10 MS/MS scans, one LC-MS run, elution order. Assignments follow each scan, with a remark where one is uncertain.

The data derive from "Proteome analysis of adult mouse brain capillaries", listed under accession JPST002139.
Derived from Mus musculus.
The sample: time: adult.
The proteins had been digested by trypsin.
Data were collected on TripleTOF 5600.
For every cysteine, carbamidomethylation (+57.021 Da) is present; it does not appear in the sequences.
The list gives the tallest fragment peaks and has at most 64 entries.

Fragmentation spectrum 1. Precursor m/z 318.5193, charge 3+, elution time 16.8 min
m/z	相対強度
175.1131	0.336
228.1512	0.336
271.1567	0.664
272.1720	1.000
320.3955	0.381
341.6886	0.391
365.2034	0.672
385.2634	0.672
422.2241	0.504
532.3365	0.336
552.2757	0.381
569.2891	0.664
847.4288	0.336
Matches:
* [-17.0265]-QITDKLPR (0.65)
* anything else (0.35)
Assigned peaks: 272.1720 (y2) | 385.2634 (y3) | 569.2891 (b5) | 341.6886 (b6(2+)) | 552.2757 (b5-NH3)

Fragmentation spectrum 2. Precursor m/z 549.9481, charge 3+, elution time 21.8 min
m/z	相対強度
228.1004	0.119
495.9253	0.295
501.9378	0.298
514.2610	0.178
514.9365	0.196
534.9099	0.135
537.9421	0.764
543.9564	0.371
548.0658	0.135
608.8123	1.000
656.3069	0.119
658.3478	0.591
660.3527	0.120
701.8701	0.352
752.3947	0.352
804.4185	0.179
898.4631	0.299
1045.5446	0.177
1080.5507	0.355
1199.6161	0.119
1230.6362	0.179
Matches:
* GSTSVNGQISVREEGK (0.90)
Molecular formula: C66H114N22O27
Theoretical neutral mass: 1646.8224 Da
Precursor mass error: +0.1 ppm
Bond coverage: 6 of 15
Assigned peaks: 608.8123 (y11(2+)) | 658.3478 (y12(2+)) | 701.8701 (y13(2+)) | 752.3947 (y14(2+)) | 804.4185 (y7) | 514.2610 (internal VREE) | 1045.5446 (y9) | 228.1004 (b3-H2O) | 1199.6161 (y11-NH3)

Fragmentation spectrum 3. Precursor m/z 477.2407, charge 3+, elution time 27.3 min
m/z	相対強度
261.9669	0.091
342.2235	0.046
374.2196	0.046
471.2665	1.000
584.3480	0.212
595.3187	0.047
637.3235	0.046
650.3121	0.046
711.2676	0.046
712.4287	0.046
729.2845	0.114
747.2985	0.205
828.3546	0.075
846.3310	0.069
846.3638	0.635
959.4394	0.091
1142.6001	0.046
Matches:
* EHTESYVIPQAR (0.90)
Molecular formula: C62H96N18O21
Theoretical neutral mass: 1428.6997 Da
Precursor mass error: +0.4 ppm
Bond coverage: 4 of 11
Assigned peaks: 471.2665 (y4) | 846.3638 (b7) | 584.3480 (y5) | 747.2985 (b6) | 729.2845 (b6-H2O) | 959.4394 (b8) | 828.3546 (b7-H2O) | 374.2196 (y3)

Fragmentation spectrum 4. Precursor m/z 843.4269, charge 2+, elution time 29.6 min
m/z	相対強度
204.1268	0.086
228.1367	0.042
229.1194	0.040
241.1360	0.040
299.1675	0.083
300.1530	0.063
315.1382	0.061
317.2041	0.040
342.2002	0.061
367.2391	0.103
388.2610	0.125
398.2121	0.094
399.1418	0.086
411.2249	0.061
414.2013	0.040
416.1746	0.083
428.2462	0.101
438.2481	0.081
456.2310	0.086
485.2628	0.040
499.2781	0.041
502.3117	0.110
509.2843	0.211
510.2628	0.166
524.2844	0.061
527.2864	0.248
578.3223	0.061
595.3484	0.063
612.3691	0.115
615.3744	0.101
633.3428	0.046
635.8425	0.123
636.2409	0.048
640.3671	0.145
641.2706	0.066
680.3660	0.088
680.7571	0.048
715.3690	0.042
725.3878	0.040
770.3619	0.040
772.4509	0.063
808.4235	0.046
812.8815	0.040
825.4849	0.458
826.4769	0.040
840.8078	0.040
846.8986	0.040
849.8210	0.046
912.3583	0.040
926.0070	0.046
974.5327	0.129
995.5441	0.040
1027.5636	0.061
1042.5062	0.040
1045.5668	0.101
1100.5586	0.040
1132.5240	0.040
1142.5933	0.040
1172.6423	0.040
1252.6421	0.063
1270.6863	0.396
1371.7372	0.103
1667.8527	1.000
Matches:
* QGETPGAASDLNRLEK (0.90)
Molecular formula: C69H116N22O27
Theoretical neutral mass: 1684.8380 Da
Precursor mass error: +0.7 ppm
Bond coverage: 5 of 15
Assigned peaks: 1270.6863 (y12) | 974.5327 (y8) | 635.8425 (y12(2+)) | 1371.7372 (y13) | 1045.5668 (y9) | 416.1746 (b4) | 1252.6421 (y12-H2O) | 1027.5636 (y9-H2O) | 770.3619 (b15(2+))

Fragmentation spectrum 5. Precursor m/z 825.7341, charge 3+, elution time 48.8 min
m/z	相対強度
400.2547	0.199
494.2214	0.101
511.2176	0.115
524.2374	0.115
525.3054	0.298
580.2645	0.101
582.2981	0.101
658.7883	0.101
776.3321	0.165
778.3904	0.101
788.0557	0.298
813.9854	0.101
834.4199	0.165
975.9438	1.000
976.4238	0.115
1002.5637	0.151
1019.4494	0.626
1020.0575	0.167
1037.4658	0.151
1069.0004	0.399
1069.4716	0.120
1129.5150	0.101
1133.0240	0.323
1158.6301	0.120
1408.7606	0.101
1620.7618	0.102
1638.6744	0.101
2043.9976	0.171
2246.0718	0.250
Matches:
* LPQVSPADSGDYVCRVESDVGPK (0.60)
* anything else (0.40)
Assigned peaks: 975.9438 (y18(2+)) | 1019.4494 (y19(2+)) | 1069.0004 (y20(2+)) | 1133.0240 (y21(2+)) | 525.3054 (b5) | 400.2547 (y4) | 1129.5150 (y10-NH3)

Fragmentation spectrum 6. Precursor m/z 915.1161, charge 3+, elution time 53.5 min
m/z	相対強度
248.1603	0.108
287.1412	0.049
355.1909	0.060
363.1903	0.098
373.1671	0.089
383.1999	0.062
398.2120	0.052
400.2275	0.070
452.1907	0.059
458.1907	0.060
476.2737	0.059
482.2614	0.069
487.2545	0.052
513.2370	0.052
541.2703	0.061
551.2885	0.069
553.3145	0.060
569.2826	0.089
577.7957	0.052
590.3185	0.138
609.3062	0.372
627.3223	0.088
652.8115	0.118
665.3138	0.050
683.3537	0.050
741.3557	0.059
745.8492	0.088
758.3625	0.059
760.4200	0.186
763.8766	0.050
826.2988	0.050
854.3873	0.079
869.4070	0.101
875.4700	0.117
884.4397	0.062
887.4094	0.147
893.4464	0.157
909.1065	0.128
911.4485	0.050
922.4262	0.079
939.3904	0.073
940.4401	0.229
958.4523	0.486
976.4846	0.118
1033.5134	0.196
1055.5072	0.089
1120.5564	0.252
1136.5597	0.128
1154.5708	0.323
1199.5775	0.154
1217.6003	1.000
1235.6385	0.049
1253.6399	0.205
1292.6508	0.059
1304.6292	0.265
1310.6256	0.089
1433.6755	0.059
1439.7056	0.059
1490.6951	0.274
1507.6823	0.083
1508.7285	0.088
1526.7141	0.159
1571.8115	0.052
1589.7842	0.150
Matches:
* QGTLSVDGEAPVVGESPSGTDGLNLDTK (0.99)
Molecular formula: C114H187N31O47
Theoretical neutral mass: 2742.3196 Da
Precursor mass error: +2.5 ppm
Bond coverage: 18 of 27
Assigned peaks: 1217.6003 (y12) | 958.4523 (b10) | 609.3062 (y12(2+)) | 1154.5708 (b12) | 1490.6951 (y15) | 1304.6292 (y13) | 1120.5564 (y11) | 940.4401 (b10-H2O) | 1253.6399 (b13) | 1033.5134 (y10) | 760.4200 (y7) | 1526.7141 (b16) | 893.4464 (y18(2+)) | 1199.5775 (y12-H2O) | 1589.7842 (y16) | 887.4094 (b9) | 590.3185 (y5) | 909.1065 (parent-H2O(3+)) | 1136.5597 (b12-H2O) | 652.8115 (y13(2+)) | 976.4846 (y9) | 248.1603 (y2) | 869.4070 (b9-H2O) | 363.1903 (y3) | 569.2826 (b6-NH3) | 1055.5072 (b11) | 745.8492 (y15(2+)) | 1508.7285 (b16-H2O) | 482.2614 (internal PVVGE) | 884.4397 (y18-H2O(2+)) | 383.1999 (b4-NH3) | 458.1907 (internal PSGTD) | 476.2737 (y4) | 741.3557 (b8-NH3) | 1439.7056 (b15) | 758.3625 (b8) | 1292.6508 (b14-H2O) | 1433.6755 (y14) | 487.2545 (b5) | 1235.6385 (b13-H2O)

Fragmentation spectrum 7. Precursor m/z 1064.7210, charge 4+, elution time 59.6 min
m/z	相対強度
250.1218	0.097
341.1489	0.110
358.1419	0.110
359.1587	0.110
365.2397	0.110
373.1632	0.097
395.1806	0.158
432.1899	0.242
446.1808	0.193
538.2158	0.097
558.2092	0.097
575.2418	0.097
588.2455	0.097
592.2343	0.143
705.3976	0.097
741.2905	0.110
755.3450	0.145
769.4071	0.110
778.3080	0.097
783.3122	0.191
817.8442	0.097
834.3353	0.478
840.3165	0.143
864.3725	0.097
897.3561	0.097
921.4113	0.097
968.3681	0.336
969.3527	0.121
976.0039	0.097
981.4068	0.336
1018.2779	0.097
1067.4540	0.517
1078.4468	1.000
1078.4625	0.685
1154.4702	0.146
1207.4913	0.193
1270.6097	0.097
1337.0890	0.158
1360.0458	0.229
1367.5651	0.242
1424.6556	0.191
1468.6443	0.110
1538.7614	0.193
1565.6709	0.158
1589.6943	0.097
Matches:
* NAATSLSLFYNNGALPCGCHEVGAVSPTCEPFGGQCPCR (0.60)
* anything else (0.40)
Assigned peaks: 1078.4625 (y9) | 834.3353 (y7) | 981.4068 (y8) | 1360.0458 (y24(2+)) | 1207.4913 (y10) | 783.3122 (y13(2+)) | 1424.6556 (b14) | 1337.0890 (b26-H2O(2+)) | 592.2343 (y4) | 341.1489 (b4-NH3) | 817.8442 (y14-H2O(2+)) | 1589.6943 (b30(2+))

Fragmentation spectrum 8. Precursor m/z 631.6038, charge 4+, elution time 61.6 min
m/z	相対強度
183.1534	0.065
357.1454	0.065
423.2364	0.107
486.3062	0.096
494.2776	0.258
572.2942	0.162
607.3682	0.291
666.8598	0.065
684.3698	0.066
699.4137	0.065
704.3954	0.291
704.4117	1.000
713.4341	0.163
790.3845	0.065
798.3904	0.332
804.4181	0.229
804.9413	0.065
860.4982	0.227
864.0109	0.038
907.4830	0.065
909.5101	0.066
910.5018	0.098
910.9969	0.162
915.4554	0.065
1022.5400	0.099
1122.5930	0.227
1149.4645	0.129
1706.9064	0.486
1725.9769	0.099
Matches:
* KGSALDPEPQVKLEDVLPLAFTR (0.90)
Molecular formula: C114H187N29O35
Theoretical neutral mass: 2522.3744 Da
Precursor mass error: +4.6 ppm
Bond coverage: 9 of 22
Assigned peaks: 704.4117 (y6) | 1706.9064 (b16) | 798.3904 (b8) | 607.3682 (y5) | 494.2776 (y4) | 804.4181 (b15(2+)) | 1122.5930 (b11) | 572.2942 (b6) | 910.9969 (b17(2+) M+1) | 423.2364 (y3) | 1725.9769 (y15) | 910.5018 (b17(2+))

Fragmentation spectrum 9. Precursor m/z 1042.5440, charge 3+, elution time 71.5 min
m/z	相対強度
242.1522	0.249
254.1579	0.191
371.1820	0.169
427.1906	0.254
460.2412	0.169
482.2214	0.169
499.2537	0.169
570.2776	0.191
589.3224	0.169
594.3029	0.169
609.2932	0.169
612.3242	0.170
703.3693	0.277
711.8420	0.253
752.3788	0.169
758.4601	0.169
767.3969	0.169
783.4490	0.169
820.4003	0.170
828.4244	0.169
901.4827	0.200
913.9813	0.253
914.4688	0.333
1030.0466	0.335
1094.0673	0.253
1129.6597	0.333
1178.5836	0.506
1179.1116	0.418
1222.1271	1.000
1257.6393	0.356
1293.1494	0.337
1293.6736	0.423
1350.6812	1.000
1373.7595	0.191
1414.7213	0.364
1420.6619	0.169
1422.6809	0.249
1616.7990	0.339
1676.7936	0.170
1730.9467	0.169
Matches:
* LALQDAASGLQEQAIGWEDLATRVEALEK (0.90)
Molecular formula: C136H221N37O47
Theoretical neutral mass: 3124.6041 Da
Precursor mass error: +2.0 ppm
Bond coverage: 8 of 28
Assigned peaks: 1222.1271 (y22(2+)) | 1350.6812 (y25(2+)) | 1414.7213 (y26(2+)) | 1257.6393 (y23(2+)) | 1616.7990 (y14) | 1293.1494 (y24(2+)) | 1129.6597 (y10) | 242.1522 (internal AIG) | 612.3242 (b6) | 499.2537 (internal LQEQ) | 589.3224 (y5) | 752.3788 (b8-H2O)

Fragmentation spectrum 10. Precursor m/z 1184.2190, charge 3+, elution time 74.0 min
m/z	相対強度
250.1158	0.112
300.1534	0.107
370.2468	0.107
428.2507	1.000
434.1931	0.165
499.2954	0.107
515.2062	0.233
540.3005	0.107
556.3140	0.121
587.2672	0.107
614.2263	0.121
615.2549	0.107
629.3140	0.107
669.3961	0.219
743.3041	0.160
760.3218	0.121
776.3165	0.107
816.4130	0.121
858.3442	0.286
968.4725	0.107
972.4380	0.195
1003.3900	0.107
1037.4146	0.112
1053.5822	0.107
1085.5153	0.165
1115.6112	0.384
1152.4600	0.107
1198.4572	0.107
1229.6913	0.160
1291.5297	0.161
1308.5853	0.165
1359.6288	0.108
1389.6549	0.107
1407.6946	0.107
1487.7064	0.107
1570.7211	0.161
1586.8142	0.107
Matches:
* NYGVVGPDDLYDVYCYAEDLNGELFLGAPPSK (0.90)
Molecular formula: C161H232N36O53S
Theoretical neutral mass: 3549.6286 Da
Precursor mass error: +1.8 ppm
Bond coverage: 8 of 31
Assigned peaks: 428.2507 (y4) | 1115.6112 (y11) | 669.3961 (y7) | 1308.5853 (b12) | 1570.7211 (b14) | 556.3140 (y6) | 250.1158 (a2) | 499.2954 (y5) | 1389.6549 (b13-H2O) | 1586.8142 (y15)